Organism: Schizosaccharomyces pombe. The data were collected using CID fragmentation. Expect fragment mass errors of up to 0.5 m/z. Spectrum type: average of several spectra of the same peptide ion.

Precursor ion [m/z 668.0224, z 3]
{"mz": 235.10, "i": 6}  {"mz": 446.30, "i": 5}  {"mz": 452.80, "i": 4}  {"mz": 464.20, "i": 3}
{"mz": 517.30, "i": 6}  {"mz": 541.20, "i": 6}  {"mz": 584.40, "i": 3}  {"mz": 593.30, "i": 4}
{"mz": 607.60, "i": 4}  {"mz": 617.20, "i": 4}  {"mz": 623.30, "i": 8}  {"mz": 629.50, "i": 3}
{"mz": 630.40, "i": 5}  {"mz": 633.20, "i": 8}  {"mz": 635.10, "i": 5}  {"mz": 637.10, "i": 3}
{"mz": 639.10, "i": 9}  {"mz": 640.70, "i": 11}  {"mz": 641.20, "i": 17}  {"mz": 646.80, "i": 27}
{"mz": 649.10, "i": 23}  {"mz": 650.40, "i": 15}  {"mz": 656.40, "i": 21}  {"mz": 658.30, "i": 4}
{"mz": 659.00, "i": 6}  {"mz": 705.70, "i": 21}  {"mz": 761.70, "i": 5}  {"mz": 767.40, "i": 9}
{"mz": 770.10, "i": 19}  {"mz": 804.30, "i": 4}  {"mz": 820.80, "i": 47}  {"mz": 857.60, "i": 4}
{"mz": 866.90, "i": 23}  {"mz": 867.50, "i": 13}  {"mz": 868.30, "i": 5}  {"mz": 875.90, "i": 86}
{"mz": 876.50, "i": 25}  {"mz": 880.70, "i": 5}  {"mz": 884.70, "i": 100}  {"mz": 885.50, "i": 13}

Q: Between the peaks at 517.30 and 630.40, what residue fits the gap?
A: Difference 113.10, in line with leucine or isoleucine (L/I) (residue mass 113.08).

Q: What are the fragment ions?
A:
| m/z | ion |
|---|---|
| 235.10 | b2 |
| 446.30 | y4 |
| 464.20 | b4 |
| 517.30 | y5 |
| 593.30 | b5 |
| 630.40 | y6 |
| 639.10 | y17(3+) |
| 649.10 | y12(2+) |
| 705.70 | y13(2+) |
| 767.40 | y7 |
| 770.10 | y14(2+) or b14-H2O(2+) |
| 820.80 | y15(2+) |
| 880.70 | y8 |
| 884.70 | y16(2+) |

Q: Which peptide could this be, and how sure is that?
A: SM[Oxidation]QTEISESLLHLASVLK (confidence 0.99)

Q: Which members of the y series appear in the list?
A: y4, y5, y6, y7, y8, y12, y13, y15, y16 and y17.

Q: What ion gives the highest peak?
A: Identity of m/z 884.70: y16(2+) - the last 16 residues (QTEISESLLHLASVLK), charge 2+.

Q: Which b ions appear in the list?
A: b2, b4 and b5.

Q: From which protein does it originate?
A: Protein transport protein use1 (use1, O13785), residues 128 to 145.